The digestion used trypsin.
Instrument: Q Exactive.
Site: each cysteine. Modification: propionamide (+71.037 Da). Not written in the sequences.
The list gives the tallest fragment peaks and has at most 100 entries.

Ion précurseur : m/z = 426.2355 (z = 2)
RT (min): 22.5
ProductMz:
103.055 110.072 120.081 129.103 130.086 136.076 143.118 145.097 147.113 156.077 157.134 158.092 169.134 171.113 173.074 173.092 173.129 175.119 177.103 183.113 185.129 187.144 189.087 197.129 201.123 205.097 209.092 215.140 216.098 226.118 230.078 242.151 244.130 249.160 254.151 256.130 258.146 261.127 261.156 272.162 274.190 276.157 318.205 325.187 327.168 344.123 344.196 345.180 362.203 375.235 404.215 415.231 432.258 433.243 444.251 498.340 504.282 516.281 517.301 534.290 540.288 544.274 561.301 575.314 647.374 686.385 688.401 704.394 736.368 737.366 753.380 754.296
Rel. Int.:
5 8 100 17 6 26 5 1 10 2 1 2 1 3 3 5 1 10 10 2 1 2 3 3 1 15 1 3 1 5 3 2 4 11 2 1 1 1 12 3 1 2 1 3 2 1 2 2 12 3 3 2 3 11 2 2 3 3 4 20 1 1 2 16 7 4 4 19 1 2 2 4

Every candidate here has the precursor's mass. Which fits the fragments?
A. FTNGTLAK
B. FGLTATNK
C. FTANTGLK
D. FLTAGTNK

B. Matched fragment ions of the b and y series: 2 for A, 8 for B, 2 for C and 5 for D.

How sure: 99%
Peak labels: 147.11 (y1) | 261.16 (y2) | 362.20 (y3) | 433.24 (y4) | 534.29 (y5) | 647.37 (y6) | 704.39 (y7) | 205.10 (b2) | 129.10 (y1-H2O) | 130.09 (y1-NH3) | 244.13 (y2-NH3) | 344.20 (y3-H2O) | 345.18 (y3-NH3) | 415.23 (y4-H2O) | 516.28 (y5-H2O) | 686.39 (y7-H2O) | 177.10 (a2) | 143.12 (int GL-CO) | 145.10 (int TA-CO) | 171.11 (int GL) | 173.09 (int TA) | 187.14 (int LT-CO) | 197.13 (int LT-H2O) | 215.14 (int LT) | 216.10 (int TN) | 254.15 (int GLT-H2O) | 272.16 (int GLT) | 120.08 (imm. F)